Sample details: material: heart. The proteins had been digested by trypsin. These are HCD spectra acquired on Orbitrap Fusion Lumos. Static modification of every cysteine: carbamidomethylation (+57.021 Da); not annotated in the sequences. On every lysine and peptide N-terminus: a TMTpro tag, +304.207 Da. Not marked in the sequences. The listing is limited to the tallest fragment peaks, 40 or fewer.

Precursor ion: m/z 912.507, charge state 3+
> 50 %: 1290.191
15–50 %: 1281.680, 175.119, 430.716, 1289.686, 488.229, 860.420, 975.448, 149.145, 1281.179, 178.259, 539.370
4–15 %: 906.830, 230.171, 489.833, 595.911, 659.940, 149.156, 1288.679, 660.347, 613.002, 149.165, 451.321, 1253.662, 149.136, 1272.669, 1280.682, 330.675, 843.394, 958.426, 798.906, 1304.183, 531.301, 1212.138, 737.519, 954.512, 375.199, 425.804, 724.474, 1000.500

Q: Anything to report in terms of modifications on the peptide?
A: No, none to report.

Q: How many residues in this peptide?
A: Its length is 18 residues.

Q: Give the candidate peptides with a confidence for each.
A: KIQVLQQQADDAEERAER
Chance of being right: 0.99

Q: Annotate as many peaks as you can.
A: y1 175.119, y7++ 430.716, y8++ 488.229, y7 860.420, y8 975.448, b4++ 539.370, p-NH3+++ 906.830, b3++ 489.833, b5++ 595.911, b6++ 659.940, y5 660.347, y5++ 330.675, y7-NH3 843.394, y8-NH3 958.426, y4 531.301, b1 737.519, y3 375.199, b2++ 425.804